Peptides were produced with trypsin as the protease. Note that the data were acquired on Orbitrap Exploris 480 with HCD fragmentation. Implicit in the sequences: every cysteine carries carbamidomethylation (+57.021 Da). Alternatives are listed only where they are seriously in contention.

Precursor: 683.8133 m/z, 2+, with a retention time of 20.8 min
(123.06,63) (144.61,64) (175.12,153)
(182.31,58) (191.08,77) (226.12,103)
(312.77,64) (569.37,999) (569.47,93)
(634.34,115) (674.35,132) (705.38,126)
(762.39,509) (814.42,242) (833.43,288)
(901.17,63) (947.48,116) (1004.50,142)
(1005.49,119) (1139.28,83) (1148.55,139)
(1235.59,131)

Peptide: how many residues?
Peptide length = 14 residues.

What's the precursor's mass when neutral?
Computed: 1365.612 Da. Method: (m/z − 1.00728) × 2.

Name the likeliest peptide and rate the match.
  MSGSGNAGATNMLR | very strong, 99%

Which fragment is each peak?
175.12: y1 | 191.08: a2 | 634.34: y5 | 705.38: y6 | 762.39: y7 | 833.43: y8 | 947.48: y9 | 1004.50: y10 | 1148.55: y12 | 1235.59: y13

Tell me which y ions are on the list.
y1, y5, y6, y7, y8, y9, y10, y12 and y13.